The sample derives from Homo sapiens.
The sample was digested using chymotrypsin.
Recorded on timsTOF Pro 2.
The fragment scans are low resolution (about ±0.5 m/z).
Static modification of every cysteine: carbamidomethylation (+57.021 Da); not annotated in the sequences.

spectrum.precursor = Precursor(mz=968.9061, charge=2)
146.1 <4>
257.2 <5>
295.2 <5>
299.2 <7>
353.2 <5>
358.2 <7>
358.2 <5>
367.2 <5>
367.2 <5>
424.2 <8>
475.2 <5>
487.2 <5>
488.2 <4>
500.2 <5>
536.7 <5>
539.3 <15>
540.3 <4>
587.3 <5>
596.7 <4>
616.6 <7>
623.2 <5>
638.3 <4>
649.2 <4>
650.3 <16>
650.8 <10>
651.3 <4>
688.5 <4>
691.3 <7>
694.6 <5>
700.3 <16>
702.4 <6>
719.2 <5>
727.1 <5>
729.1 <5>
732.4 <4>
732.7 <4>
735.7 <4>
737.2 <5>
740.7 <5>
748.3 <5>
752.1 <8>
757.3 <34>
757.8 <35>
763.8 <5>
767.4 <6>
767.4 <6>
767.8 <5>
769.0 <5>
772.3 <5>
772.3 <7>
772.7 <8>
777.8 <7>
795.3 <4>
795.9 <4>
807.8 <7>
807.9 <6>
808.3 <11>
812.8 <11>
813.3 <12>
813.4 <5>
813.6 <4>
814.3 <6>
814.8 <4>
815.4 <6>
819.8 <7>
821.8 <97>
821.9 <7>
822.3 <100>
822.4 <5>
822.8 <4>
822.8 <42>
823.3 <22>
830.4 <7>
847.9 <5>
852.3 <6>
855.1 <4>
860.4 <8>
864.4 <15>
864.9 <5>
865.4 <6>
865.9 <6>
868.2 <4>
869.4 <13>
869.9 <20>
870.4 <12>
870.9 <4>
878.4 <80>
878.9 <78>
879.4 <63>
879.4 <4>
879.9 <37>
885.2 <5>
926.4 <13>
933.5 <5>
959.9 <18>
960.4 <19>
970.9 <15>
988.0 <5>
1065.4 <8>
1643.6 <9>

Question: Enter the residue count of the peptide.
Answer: Length: 16 residues.

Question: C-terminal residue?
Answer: Y, that is, tyrosine.

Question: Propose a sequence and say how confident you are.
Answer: {"TTM(ox)GDRFTDEEVDELY": "near certain"}

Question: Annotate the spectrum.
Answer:
295.2  y2
424.2  y3
539.3  y4
540.3  y4 isotope
638.3  y5
650.3  a6 or b11^2
757.3  b13^2
767.4  y6
808.3  b7-NH3
812.8  b14-H2O^2
821.8  b14^2
869.4  b15-H2O^2
878.4  b15^2 or y7-H2O
926.4  b8
959.9  precursor-H2O^2

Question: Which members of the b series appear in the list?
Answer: b8, b13 and b14.

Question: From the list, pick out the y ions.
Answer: y2, y3, y4, y5 and y6.